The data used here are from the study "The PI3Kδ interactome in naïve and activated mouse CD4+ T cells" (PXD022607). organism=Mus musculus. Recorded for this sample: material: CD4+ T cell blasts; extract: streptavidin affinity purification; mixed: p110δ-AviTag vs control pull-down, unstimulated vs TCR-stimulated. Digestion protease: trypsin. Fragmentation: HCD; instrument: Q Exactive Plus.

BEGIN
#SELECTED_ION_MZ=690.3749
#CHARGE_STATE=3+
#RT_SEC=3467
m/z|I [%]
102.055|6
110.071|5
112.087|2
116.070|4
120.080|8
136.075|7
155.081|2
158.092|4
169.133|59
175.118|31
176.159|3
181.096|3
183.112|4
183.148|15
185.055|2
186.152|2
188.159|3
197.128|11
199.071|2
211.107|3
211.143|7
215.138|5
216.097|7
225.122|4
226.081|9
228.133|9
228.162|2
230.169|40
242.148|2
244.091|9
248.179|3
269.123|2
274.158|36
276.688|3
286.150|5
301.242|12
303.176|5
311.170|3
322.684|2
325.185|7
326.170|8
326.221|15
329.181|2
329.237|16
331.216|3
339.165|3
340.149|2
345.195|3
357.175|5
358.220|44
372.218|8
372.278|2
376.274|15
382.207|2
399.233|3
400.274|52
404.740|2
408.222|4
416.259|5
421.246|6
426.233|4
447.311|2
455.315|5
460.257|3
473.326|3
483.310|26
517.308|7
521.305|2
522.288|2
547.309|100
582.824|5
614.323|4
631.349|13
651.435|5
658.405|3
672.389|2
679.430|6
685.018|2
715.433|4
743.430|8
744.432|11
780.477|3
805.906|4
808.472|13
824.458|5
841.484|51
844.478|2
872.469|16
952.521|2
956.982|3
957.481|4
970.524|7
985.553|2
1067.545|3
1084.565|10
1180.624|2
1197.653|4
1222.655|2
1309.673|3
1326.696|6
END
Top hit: [TMT6plex]-VAM[Oxidation]PVELNEPLNTLQR
Match confidence: very high, 99%
Modified residues: a TMT 6/10/11-plex tag on the N-terminus and oxidation on M3
Molecular formula: C87[13C]4H154N23[15N]O28S
Calculated mass: 2068.1190 Da
Share of listed intensity explained: 73%
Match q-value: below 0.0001
Ion assignments:
175.118 y1
303.176 y2
416.259 y3
517.308 y4
631.349 y5
744.432 y6
841.484 y7
421.246 y7++
970.524 y8
1084.565 y9
1197.653 y10
1326.696 y11
329.237 b1
400.274 b2
547.309 b3
743.430 b5
872.469 b6
985.553 b7
158.092 y1-NH3
286.150 y2-NH3
399.233 y3-NH3
614.323 y5-NH3
824.458 y7-NH3
952.521 y8-H2O
1067.545 y9-NH3
1180.624 y10-NH3
1309.673 y11-NH3
483.310 b3-CH4SO
679.430 b5-CH4SO
808.472 b6-CH4SO
301.242 a1
372.278 a2
715.433 a5
844.478 a6
169.133 int. PV-CO
183.148 int. PL-CO
197.128 int. PV
211.143 int. PL
215.138 int. TL
216.097 int. NT
226.081 int. NE-H2O
228.133 int. LN
242.148 int. LQ
244.091 int. NE
311.170 int. LNT-H2O
325.185 int. PLN
326.170 int. PVE
329.181 int. LNT
339.165 int. ELN-H2O
357.175 int. ELN
426.233 int. PLNT
102.055 immonium E
112.087 immonium R-NH3
230.169 whole tag